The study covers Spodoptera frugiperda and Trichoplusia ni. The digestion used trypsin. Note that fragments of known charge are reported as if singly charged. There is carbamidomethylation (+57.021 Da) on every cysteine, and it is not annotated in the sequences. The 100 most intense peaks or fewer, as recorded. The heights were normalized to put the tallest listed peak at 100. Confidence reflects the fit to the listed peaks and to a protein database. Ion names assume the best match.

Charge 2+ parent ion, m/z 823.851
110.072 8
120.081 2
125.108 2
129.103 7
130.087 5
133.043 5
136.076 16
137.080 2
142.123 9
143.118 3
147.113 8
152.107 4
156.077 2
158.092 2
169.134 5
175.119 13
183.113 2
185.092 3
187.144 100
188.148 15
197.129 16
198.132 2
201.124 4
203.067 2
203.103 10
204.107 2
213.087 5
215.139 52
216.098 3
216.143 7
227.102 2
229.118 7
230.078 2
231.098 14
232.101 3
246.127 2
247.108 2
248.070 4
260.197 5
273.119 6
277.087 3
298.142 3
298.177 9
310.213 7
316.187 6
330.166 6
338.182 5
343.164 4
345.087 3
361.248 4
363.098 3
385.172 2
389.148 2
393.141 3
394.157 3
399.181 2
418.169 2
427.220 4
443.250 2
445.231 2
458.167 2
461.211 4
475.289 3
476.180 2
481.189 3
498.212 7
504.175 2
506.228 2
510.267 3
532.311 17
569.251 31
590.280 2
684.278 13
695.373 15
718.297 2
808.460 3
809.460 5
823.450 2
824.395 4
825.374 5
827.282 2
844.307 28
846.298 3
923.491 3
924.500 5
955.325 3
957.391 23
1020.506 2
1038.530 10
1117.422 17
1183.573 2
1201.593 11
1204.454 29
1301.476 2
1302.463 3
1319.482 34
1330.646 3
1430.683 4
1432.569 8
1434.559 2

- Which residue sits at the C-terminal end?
  It is arginine (R).

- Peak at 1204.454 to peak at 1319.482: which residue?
  The two peaks differ by 115.028; this matches aspartate (D), residue mass 115.027.

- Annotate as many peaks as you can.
  y1 +R: 175.12
y2 +Y: 338.18
y3 +C: 498.21
y4 +A: 569.25
y5 +D: 684.28
y6 +C: 844.31
y7 +L: 957.39
y8 +C: 1117.42
y9 +S: 1204.45
y10 +D: 1319.48
y11 +I: 1432.57
b2 +LT: 215.14
b4 +ID: 443.25
y1-NH3: 158.09
y3-NH3: 481.19
y6-NH3: 827.28
y10-H2O: 1301.48
y10-NH3: 1302.46
b2-H2O: 197.13
b3-H2O: 310.21
a2: 187.14
ID-CO internal: 201.12
DS internal: 203.07
ID internal: 229.12
SC internal: 248.07
TID internal: 330.17
DSC-H2O internal: 345.09
DSC internal: 363.10
LCD internal: 389.15
IDSC internal: 476.18
immonium C(cam): 133.04
immonium Y: 136.08
immonium Y isotope: 137.08
a2 isotope: 188.15
b2-H2O isotope: 198.13
b2 isotope: 216.14

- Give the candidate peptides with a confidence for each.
  LTIDSCLCDACYR, probability 99%

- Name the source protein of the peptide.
  SFRICE_017943 (SFRICE_017943, A0A2H1VYR3, Spodoptera frugiperda), residues 1272 to 1284 (shared; other genes: 4).